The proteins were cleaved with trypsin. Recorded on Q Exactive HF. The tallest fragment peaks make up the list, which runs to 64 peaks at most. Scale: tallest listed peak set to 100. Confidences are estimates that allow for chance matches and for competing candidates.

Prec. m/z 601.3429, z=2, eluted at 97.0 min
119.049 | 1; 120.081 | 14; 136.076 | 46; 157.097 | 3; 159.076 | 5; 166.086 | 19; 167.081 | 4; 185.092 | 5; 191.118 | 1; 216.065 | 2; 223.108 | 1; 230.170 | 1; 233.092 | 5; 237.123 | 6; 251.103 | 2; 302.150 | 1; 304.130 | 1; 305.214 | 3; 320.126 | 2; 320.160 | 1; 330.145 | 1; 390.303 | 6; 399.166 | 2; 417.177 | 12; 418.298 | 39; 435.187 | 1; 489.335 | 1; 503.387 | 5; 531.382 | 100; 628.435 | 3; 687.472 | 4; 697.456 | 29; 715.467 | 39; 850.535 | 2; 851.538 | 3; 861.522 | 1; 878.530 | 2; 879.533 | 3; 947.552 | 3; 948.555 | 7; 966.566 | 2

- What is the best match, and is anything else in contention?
  (+304.21)-LLPSYSAF (confidence 99%)

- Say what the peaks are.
  120.081 immonium F, 136.076 immonium Y, 157.097 internal PS-CO, 159.076 internal SA, 166.086 y1+, 167.081 internal PS-H2O, 185.092 internal PS, 223.108 internal SY-CO, 233.092 internal SY-H2O, 237.123 y2+, 251.103 internal SY, 305.214 cleaved tag, 390.303 a1+, 418.298 b1+, 435.187 internal PSYS, 503.387 a2+, 531.382 b2+, 628.435 b3+, 687.472 a4+, 697.456 b4-H2O+, 715.467 b4+, 850.535 a5+, 878.530 b5+, 947.552 b6-H2O+